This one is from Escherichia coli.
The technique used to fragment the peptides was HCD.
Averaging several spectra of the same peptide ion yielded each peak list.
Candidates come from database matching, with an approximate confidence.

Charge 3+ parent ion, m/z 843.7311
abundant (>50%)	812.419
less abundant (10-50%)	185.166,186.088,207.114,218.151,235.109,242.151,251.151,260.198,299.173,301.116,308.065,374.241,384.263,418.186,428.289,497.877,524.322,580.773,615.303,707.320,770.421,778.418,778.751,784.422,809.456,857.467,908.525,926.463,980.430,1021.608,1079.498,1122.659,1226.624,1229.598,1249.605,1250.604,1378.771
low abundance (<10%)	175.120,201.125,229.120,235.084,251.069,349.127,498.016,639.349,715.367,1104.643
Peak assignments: 260.198 (y2 +IK); 374.241 (y4 +GG); 715.367 (y7 +PED); 812.419 (y8 +P); 926.463 (y9 +N); 524.322 (b6); 639.349 (b7 +D); 809.456 (b9 +GI); 908.525 (b10 +V); 1021.608 (b11 +I); 1229.598 (y12-H3PO4); 615.303 (y12-H3PO4^2+); 1104.643 (b12-H3PO4)
What it could be:
1. KGGPLADGIVIT(+79.97)PS(+79.97)HNPPEDGGIK (90%)
PTMs: phosphorylation on T12 and phosphorylation on S14
Elemental formula: C104H171N29O40P2
Monoisotopic mass: 2528.1713 Da
Intensity explained: 30%
Source protein: Phosphoglucomutase (pgm, P36938)
Location: 133-156
Stretches of unproven order: K1-A6, G8-I9, T12-H15, P18-D20, I23-K24